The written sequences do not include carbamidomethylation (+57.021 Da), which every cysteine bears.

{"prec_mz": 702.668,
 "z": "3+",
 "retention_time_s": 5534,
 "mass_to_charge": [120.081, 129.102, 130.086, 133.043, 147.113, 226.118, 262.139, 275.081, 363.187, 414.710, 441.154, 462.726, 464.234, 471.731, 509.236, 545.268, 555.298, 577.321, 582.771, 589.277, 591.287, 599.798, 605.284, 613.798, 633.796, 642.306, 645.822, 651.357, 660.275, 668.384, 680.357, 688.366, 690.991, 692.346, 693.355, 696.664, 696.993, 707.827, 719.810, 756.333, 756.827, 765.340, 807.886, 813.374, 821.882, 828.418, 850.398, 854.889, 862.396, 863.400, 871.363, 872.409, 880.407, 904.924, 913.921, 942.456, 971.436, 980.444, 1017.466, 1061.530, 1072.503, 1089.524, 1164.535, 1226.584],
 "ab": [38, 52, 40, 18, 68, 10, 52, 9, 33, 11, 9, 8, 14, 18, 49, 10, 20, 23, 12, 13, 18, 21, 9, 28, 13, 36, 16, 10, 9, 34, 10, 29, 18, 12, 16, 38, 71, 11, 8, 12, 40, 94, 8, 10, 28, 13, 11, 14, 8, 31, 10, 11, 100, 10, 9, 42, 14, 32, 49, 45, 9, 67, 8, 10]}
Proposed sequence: QGRNVLCNFHGMDLTTDK, 99%
Modified residues: only the fixed ones
Molecular formula: C87H140N28O29S2
Calculated mass: 2104.9782 Da
Matched intensity: 87%
Bonds covered: 13 of 17
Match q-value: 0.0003
From protein: Small ribosomal subunit protein eS1 (LOC113498677, A0A7E5W2S7)
Species: Trichoplusia ni
Residues whose order the peaks leave open: Q1-V5
Explained peaks:
immonium F: 120.081
y1-H2O: 129.102
y1-NH3: 130.086
immonium C(cam): 133.043
y1: 147.113
y2: 262.139
int CN: 275.081
y3: 363.187
b7^2: 414.710
int HGMD: 441.154
b8-H2O^2: 462.726
y4: 464.234
b8^2: 471.731
y9^2: 509.236
b9^2: 545.268
b5: 555.298
y5: 577.321
y10^2: 582.771
b10-NH3^2: 605.284
b10^2: 613.798
b11-NH3^2: 633.796
b11^2: 642.306
b6-NH3: 651.357
b6: 668.384
y6: 692.346
p-H2O^3: 696.664
p-NH3^3: 696.993
b12^2: 707.827
y12^2: 719.810
b13-H2O^2: 756.333
b13-NH3^2: 756.827
b13^2: 765.340
b14-NH3^2: 813.374
b14^2: 821.882
b7: 828.418
y8-H2O: 862.396
b15-H2O^2: 863.400
b15^2: 872.409
y8: 880.407
b16-H2O^2: 913.921
b8: 942.456
b17-H2O^2: 971.436
b17^2: 980.444
y9: 1017.466
a9: 1061.530
b9-NH3: 1072.503
b9: 1089.524
y10: 1164.535
b10: 1226.584

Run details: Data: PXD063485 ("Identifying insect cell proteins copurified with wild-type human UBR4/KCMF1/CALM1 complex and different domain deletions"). The sample was taken from Trichoplusia ni. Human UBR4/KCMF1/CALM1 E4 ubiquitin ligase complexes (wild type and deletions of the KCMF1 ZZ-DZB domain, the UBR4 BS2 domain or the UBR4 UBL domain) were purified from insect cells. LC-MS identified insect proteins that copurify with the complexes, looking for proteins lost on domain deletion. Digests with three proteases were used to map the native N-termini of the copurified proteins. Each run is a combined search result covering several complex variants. Conditions of this sample: strain: High Five cells; material: purified recombinant human UBR4/KCMF1/CALM1 complex with copurified insect proteins; extract: HisTrap affinity and size-exclusion purification. Cleaved with trypsin. Instrument and fragmentation method: Orbitrap Exploris 480, HCD.